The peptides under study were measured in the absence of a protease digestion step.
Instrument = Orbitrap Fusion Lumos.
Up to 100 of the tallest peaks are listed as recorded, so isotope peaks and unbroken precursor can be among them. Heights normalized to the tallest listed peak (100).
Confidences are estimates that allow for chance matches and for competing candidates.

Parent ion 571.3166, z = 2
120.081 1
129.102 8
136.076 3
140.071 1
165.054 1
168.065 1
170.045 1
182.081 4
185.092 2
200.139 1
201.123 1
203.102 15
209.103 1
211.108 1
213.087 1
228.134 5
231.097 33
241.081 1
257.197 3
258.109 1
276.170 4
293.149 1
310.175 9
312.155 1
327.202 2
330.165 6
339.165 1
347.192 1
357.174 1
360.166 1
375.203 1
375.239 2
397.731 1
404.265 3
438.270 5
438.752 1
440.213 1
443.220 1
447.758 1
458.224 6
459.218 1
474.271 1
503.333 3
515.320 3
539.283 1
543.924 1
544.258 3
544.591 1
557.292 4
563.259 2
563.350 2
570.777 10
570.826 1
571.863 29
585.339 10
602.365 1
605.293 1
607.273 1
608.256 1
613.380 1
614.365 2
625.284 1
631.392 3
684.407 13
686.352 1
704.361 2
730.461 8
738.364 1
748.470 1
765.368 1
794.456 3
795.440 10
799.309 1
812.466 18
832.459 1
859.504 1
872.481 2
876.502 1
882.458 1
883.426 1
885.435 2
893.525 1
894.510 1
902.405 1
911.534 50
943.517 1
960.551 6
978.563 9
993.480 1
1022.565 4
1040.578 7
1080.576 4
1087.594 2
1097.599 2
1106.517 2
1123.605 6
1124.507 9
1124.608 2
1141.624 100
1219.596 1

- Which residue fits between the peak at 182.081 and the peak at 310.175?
  The spacing of 128.094 matches lysine (K), whose residue mass is 128.095.

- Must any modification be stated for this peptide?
  No, none.

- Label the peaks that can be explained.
  182.081: y1
310.175: y2
438.270: y3
585.339: y4
684.407: y5
812.466: y6
911.534: y7
1040.578: y8
231.097: b2
330.165: b3
458.224: b4
557.292: b5
704.361: b6
832.459: b7
960.551: b8
293.149: y2-NH3
795.440: y6-NH3
894.510: y7-NH3
447.758: y7-NH3++
1022.565: y8-H2O
213.087: b2-H2O
312.155: b3-H2O
440.213: b4-H2O
539.283: b5-H2O
686.352: b6-H2O
943.517: b8-NH3
203.102: a2
1141.624: precursor
200.139: VQ-CO internal
228.134: VQ internal
257.197: KK internal
276.170: FK internal
327.202: VQV internal
339.165: EVQ-H2O internal
357.174: EVQ internal
375.203: QVF internal
375.239: VFK internal
404.265: FKK internal
474.271: VQVF internal
503.333: VFKK internal
120.081: imm F
136.076: imm Y

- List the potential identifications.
  1. TEVQVFKKY [99%]

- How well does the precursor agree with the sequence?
  By calculation the m/z is 571.3162, which means an error of +0.6 ppm.

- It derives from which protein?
  Exocyst complex component 2 (EXOC2, Q96KP1), residues 316 to 324.

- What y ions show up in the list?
  y1, y2, y3, y4, y5, y6, y7 and y8.